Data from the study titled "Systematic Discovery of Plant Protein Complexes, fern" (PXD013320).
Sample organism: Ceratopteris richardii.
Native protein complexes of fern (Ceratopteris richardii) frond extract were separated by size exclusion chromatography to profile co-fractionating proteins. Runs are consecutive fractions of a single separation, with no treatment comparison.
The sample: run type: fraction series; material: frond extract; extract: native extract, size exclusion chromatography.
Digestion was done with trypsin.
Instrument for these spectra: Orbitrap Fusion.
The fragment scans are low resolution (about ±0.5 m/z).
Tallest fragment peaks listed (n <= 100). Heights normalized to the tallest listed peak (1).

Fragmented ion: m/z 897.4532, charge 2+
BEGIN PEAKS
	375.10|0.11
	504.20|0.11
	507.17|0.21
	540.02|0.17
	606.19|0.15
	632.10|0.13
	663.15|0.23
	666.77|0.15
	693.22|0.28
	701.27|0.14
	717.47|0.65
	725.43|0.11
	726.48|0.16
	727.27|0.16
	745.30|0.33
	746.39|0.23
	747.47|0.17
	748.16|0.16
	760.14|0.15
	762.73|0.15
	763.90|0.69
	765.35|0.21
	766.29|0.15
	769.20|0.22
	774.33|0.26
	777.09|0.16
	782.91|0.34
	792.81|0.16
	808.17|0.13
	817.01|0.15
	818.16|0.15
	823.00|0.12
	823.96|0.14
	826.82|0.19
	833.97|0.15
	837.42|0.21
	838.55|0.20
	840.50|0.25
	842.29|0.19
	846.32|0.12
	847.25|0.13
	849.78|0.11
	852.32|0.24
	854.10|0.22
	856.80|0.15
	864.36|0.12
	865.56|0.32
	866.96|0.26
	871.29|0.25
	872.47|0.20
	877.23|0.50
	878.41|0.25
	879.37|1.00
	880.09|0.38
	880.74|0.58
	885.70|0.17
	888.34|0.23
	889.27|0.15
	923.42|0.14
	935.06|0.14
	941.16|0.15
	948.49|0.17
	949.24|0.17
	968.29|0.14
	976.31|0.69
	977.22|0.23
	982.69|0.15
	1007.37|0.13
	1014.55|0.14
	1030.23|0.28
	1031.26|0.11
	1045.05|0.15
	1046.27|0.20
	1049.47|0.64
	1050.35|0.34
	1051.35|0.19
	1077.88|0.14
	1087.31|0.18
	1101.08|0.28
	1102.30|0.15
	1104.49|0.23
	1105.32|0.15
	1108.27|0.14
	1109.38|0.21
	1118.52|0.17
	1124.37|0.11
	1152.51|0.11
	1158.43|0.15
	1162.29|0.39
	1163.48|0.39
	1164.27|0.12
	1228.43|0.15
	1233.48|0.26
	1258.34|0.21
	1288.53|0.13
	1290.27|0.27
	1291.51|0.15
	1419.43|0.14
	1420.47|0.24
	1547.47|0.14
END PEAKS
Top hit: M[Oxidation]VQEGALTALASVADSSK
Match probability: 99%
Calculated mass: 1792.8877 Da | Precursor mass error: +2.3 ppm | Explained intensity: 27% | Measured neutral mass: 1792.892 Da | Stretches of unproven order: M1-V2, A14-K18
Fragment matches:
- b3, 375.10
- y5, 507.17
- y6, 606.19
- b6, 632.10
- y7, 693.22
- b7, 745.30
- y8, 763.90
- y16^2, 774.33
- a8, 818.16
- b8, 846.32
- y9, 877.23
- y9+i, 878.41
- precursor-H2O^2, 888.34
- b10, 1030.23
- b10+i, 1031.26
- y11, 1049.47
- y11+i, 1050.35
- y12, 1162.29
- y13, 1233.48
- y14, 1290.27
- y15, 1419.43
- y16, 1547.47